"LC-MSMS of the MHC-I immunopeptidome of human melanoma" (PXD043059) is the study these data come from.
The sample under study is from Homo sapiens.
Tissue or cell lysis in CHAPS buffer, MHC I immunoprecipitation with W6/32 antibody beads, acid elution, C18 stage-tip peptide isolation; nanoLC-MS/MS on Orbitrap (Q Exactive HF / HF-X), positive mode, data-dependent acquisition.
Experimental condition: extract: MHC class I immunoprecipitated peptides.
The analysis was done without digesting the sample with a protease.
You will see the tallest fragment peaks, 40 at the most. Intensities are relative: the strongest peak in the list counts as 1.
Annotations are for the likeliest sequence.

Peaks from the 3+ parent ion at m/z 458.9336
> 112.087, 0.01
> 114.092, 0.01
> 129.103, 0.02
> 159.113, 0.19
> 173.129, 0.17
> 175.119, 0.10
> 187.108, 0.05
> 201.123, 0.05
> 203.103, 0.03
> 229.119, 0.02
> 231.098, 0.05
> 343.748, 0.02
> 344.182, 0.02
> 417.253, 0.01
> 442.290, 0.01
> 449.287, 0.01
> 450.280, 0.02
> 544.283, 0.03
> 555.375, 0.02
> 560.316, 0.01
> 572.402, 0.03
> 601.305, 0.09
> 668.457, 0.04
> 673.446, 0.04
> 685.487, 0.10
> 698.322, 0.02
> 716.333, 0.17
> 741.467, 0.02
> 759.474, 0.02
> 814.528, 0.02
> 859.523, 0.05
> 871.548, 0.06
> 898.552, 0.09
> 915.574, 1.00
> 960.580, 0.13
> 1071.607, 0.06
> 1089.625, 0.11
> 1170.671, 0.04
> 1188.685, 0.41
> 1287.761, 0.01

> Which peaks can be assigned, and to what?
175.119	y1
417.253	y3
673.446	y5
859.523	y6
960.580	y7
1089.625	y8
1188.685	y9
1287.761	y10
187.108	b2
1071.607	y8-H2O
1170.671	y9-H2O
159.113	a2
112.087	imm R-NH3

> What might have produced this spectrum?
SVVETWKKNKR
Posterior probability: 99%
Alternative assignments: nothing close

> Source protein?
Negative elongation factor C/D (NELFCD, Q8IXH7), residues 365 to 375.

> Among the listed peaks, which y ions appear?
y1, y3, y5, y6, y7, y8, y9 and y10.